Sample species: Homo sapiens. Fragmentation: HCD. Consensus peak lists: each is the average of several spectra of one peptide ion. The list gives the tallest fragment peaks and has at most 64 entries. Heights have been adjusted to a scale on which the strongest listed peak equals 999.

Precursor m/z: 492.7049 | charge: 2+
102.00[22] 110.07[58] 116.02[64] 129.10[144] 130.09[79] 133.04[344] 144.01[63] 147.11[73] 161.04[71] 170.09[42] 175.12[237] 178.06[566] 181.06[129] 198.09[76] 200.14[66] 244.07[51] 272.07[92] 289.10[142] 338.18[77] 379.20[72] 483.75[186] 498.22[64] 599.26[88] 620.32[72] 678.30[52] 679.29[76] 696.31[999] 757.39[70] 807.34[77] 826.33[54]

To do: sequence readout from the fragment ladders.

Precursor neutral mass is 983.395 Da (m/z 492.7049, charge state 2+).

y ions: C-terminus first, starting mass water plus a proton (19.018):
y1 175.12: +156.10 = R
y2 338.18: +163.06 = Y
y ion 498.22: +160.04 = a gap that may be C + G (this step gives no order)
y ion 599.26: +101.04 = T
y ion 696.31: +97.05 = P
Beyond the last y ion, up to the whole peptide (MH+): 288.09 = a gap, left open

Putting the steps together: [288.09]PT[160.04]YR. This is not a full sequence.

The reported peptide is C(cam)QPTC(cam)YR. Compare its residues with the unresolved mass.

C(cam)Q weighs 288.089, for the gap of 288.09.
C(cam) weighs 160.031, for the gap of 160.04.
Total: 983.395 Da calculated, 983.395 Da from the precursor.

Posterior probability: 0.99
Fragment assignments:
mz,ion
133.04,a1+
175.12,y1+
272.07,b2-NH3+
289.10,b2+
338.18,y2+
498.22,y3+
599.26,y4+
678.30,y5-H2O+
679.29,y5-NH3+
696.31,y5+
807.34,y6-NH3+